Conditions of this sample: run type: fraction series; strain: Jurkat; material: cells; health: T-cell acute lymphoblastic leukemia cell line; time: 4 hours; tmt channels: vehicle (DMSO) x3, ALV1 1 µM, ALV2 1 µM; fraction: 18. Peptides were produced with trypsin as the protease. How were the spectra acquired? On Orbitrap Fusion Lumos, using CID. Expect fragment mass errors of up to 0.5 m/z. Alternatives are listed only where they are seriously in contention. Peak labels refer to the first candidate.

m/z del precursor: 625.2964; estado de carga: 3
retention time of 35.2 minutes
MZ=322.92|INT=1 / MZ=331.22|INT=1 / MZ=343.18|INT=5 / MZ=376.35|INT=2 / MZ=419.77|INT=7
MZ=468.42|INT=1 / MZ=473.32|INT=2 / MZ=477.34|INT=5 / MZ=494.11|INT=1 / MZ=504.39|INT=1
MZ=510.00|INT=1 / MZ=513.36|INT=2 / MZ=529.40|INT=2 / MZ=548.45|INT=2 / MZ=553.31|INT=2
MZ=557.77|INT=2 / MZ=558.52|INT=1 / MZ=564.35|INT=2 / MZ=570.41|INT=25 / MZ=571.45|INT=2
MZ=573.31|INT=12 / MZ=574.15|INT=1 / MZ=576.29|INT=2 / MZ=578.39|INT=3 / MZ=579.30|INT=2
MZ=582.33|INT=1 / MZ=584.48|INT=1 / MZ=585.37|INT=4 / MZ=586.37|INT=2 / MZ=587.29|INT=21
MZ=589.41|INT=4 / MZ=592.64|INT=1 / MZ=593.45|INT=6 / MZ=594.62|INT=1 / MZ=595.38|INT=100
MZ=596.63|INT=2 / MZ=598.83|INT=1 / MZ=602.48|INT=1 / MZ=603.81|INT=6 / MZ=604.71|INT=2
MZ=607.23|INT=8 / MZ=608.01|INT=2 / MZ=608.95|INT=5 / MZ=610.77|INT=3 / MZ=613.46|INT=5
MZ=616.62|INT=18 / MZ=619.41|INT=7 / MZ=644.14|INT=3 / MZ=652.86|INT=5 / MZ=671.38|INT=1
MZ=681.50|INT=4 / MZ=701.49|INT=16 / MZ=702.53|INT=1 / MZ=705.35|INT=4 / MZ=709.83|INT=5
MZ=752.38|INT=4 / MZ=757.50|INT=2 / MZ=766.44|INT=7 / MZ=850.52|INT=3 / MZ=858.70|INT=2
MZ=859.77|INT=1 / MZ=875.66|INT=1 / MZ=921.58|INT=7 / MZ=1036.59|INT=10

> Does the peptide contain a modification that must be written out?
Yes. On the peptide: a TMT 6/10/11-plex tag on the N-terminus.

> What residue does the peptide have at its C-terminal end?
Arginine, i.e. R.

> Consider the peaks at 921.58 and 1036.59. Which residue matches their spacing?
The distance between the peaks is 115.01, which fits the residue mass of aspartate (D), 115.03.

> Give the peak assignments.
y3 343.18
y8(2+) 419.77
y5 513.36
y6 570.41
y6 iso1 571.45
b4 576.29
y11(2+) 585.37
b9(2+) 587.29
b10(2+) 652.86
b11(2+) 681.50
y7 701.49
y7 iso1 702.53
b5 705.35
b12(2+) 709.83
b15(2+) 850.52
b7 921.58
b8 1036.59

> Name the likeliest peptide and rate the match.
[TMT6plex]-GGTMETDDHMGGIPAR
P(correct): 99%